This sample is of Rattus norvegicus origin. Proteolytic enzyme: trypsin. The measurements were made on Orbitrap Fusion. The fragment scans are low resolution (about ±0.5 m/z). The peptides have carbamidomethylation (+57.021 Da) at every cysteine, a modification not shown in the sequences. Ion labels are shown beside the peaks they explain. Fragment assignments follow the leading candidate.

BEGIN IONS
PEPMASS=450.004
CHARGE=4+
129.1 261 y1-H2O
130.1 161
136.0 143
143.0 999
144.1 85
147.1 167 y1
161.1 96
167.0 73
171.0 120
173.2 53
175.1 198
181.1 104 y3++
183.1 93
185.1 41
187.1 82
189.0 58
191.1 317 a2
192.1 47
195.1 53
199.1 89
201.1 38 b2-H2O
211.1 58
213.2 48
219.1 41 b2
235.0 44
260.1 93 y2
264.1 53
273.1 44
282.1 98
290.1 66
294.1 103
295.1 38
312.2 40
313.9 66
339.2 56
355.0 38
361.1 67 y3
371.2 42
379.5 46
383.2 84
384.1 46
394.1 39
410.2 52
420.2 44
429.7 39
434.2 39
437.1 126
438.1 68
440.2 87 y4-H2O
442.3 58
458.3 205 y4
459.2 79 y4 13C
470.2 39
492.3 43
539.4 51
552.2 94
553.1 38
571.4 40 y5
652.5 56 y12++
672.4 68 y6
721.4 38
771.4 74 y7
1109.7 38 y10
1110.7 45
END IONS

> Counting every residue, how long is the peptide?
It has 17 residues.

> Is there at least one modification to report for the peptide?
No modifications to list.

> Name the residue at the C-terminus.
It is lysine (K).

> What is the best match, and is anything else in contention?
- SMSTSGHPIKVTLPTIK: 99%